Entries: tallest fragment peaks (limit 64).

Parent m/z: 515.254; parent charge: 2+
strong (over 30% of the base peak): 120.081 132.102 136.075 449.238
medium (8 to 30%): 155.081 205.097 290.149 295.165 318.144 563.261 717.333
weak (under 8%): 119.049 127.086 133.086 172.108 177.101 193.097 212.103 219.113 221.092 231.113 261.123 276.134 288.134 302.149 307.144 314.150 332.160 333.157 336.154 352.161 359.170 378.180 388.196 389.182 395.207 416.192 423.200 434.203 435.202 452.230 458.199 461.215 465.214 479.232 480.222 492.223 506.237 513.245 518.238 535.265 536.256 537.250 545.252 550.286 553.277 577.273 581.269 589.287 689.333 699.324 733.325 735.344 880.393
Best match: FGFAGTPGYL (confident, 99%)
Elemental formula: C51H68N10O13
Intensity explained: 77%
Bonds covered: 7 of 9
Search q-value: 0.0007
Observed mass: 1028.493 Da
Residues the ladder does not order: F1-G2, P7-G8
Peaks accounted for:
ion	m/z
imm. F	120.081
int. PG-CO	127.086
y1	132.102
imm. Y	136.075
int. PG	155.081
a2	177.101
int. GY-CO	193.097
b2	205.097
int. FA	219.113
int. GY	221.092
int. GFA	276.134
y2	295.165
int. PGY	318.144
int. GFAG	333.157
b3	352.161
a4	395.207
b4	423.200
y4	449.238
a5	452.230
b5	480.222
y5	550.286
a6	553.277
b6-H2O	563.261
b6	581.269
b8-H2O	717.333
b8	735.344
b9-H2O	880.393

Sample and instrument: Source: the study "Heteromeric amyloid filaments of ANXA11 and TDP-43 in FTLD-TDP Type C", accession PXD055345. Sample from Homo sapiens. Digestion enzyme: chymotrypsin. Fragment spectra were generated by HCD and measured on Q Exactive Plus.